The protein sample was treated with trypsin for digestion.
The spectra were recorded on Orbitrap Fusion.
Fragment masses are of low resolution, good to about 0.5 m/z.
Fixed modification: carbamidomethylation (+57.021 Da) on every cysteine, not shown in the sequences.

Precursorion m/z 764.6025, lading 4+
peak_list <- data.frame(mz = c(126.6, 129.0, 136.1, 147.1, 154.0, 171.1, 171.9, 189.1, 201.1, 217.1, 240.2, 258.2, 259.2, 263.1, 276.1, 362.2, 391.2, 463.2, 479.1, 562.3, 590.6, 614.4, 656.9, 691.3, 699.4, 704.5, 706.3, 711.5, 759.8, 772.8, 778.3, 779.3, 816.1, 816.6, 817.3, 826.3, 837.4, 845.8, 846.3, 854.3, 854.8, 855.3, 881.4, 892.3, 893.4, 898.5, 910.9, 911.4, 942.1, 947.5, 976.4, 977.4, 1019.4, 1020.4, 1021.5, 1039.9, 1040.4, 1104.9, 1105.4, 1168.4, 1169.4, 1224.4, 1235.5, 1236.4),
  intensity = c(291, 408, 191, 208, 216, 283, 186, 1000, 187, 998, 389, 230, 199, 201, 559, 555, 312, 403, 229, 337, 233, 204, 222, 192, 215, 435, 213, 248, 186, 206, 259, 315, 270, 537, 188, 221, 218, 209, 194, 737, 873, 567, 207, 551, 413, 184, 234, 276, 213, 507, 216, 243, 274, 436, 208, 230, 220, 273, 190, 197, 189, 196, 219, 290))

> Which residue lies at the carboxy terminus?
Residue: lysine (K).

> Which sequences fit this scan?
SEFDIQKEEEIGNEEEEKNSEVTSQK (0.99)

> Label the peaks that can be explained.
189.1 a2 | 217.1 b2 | 854.8 y15++ | 362.2 y3 | 892.3 y8 | 947.5 y24+++ | 1020.4 y9 | 704.5 y12++ | 129.0 y1-H2O | 463.2 y4 | 240.2 b4++ | 562.3 y5 | 779.3 y20+++ | 911.4 y16++ | 1104.9 y19++ | 778.3 y7 | 977.4 b8 | 1039.9 y18++ | 479.1 b4 | 1235.5 b10 | 1021.5 y9 isotope | 147.1 y1 | 1168.4 y20++ | 691.3 y6

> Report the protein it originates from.
Methyltransferase type 11 (Tery_1479, Q115Q6), residues 1283 to 1308.

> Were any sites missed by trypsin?
2, on the C-terminal side of K7 and K18.

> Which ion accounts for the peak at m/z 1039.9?
m/z 1039.9 corresponds to y18++, i.e. the last 18 residues (EEIGNEEEEKNSEVTSQK), charge 2+.

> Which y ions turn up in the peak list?
y1, y3, y4, y5, y6, y7, y8, y9, y12, y15, y16, y18, y19, y20 and y24.